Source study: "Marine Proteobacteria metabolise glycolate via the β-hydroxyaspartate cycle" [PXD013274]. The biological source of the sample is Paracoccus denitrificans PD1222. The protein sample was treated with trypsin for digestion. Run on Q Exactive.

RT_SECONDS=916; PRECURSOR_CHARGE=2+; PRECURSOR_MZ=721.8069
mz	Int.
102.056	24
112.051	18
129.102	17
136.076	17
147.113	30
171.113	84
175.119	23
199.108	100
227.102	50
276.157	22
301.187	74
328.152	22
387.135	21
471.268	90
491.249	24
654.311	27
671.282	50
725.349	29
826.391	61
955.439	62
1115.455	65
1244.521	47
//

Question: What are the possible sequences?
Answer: TPEC(cam)ETAYNTEK
Confidence: 0.99
Other contenders: none in contention

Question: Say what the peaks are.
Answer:
mz,ion
199.108,b2
171.113,a2
955.439,y8
826.391,y7
671.282,y11++
227.102,internal-PE
1244.521,y10
147.113,y1
725.349,y6
654.311,y5
491.249,y4
102.056,imm E
276.157,y2
328.152,b3
387.135,internal-PEC(cam)
129.102,y1-H2O
136.076,imm Y

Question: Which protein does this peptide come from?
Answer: Amino acid/amide ABC transporter substrate-binding protein, HAAT family (Pden_0052, A1AY25), residues 67 to 78.

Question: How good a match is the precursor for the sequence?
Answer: The deviation from the calculated m/z of 721.8088 is -2.7 ppm.